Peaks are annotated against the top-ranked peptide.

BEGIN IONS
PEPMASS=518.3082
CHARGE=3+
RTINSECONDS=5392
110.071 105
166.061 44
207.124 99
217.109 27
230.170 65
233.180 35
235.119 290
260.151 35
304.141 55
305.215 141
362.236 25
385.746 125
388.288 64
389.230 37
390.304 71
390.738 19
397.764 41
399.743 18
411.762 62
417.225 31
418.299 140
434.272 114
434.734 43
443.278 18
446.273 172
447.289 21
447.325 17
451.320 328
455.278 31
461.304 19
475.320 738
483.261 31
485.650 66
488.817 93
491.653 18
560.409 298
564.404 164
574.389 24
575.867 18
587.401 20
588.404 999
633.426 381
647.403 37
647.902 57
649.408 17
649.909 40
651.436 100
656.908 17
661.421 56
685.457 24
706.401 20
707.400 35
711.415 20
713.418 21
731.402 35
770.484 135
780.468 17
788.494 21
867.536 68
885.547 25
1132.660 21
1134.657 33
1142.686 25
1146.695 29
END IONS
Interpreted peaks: 110.071 -> Imm-H; 207.124 -> int. PH-CO; 235.119 -> int. PH; 305.215 -> tag ion; 385.746 -> y4-H3PO4++; 390.304 -> a1; 411.762 -> b5++; 418.299 -> b1; 434.272 -> y5-H3PO4++; 434.734 -> y4++; 446.273 -> b6-H3PO4++; 447.325 -> a2; 451.320 -> y1; 475.320 -> b2; 483.261 -> y5++; 485.650 -> p-H3PO4+++; 560.409 -> a3; 564.404 -> y2; 588.404 -> b3; 633.426 -> y3-H3PO4; 685.457 -> b4; 731.402 -> y3; 770.484 -> y4-H3PO4; 867.536 -> y5-H3PO4
Best candidate: [TMTpro]-IGLPHS[Phospho]IK[TMTpro]
Chance of being right: 99%
Molecular formula: C56[13C]14H120N13[15N]4O19P
Protein match: RNA-binding protein 39 (RBM39, Q14498)
Taxon: Homo sapiens
Precursor neutral mass: 1551.903 Da
Residues the ladder does not order: none

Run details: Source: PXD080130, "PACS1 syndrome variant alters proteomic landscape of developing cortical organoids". organism=Homo sapiens. Recorded for this sample: material: cortical organoids. Digested with trypsin. The instrument in this experiment was Orbitrap Fusion Lumos; ions were fragmented by HCD.